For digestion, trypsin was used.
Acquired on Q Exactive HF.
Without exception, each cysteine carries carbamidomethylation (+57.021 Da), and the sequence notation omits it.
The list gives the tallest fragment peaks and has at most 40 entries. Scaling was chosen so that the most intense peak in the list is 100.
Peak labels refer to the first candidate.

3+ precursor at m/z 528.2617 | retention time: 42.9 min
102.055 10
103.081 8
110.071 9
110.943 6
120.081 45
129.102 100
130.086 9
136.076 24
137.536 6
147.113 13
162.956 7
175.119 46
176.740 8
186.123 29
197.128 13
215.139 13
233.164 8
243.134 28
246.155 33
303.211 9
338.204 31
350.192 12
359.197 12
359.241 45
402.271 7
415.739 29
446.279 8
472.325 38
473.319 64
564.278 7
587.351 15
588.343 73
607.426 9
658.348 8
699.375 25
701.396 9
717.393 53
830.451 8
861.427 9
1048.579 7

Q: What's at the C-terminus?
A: That is arginine (R).

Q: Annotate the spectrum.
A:
- imm. E, 102.055
- imm. F, 120.081
- y1, 175.119
- b2, 186.123
- y2, 246.155
- y3, 359.241
- b4, 446.279
- y4, 472.325
- y5, 587.351
- y6, 701.396
- y7, 861.427

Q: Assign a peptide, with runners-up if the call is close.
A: GKFLEM[Oxidation]CNDLLAR
Confidence in the match: 0.99

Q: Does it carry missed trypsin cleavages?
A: n = 1; after K2.

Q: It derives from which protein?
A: Heat shock 70 kDa protein 4 (HSPA4, P34932), residues 304 to 316.

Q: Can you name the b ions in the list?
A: b2 and b4.

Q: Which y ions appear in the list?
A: y1, y2, y3, y4, y5, y6 and y7.